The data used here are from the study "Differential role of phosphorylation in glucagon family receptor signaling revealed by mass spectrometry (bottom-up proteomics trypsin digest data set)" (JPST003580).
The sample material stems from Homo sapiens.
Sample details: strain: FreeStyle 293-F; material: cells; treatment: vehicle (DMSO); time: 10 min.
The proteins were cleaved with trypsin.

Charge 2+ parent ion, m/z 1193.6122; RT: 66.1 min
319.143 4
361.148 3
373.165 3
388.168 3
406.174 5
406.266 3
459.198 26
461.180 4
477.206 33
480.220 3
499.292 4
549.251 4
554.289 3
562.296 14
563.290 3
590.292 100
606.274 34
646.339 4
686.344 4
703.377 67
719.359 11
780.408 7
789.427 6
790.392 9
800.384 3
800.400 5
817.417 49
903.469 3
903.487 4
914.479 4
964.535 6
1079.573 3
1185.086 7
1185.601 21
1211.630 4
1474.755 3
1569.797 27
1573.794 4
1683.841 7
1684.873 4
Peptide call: (cam)-NFSAIINPPQAC(cam)ILAIGASEDK
Reliability: moderate, 75%
Alternatives: nothing close
Fragment assignments: b2 = 319.14 | y3-H2O = 373.17 | b3-H2O = 388.17 | b3 = 406.17 | b4-H2O = 459.20 | y4-NH3 = 461.18 | b4 = 477.21 | y5 = 549.25 | a5 = 562.30 | b5 = 590.29 | y6 = 606.27 | b6-NH3 = 686.34 | b6 = 703.38 | y7 = 719.36 | a7 = 789.43 | y8 = 790.39 | b7-NH3 = 800.40 | b7 = 817.42 | y9 = 903.47 | b8 = 914.48 | parent-NH3(2+) = 1185.09 | y15 = 1569.80 | y16 = 1683.84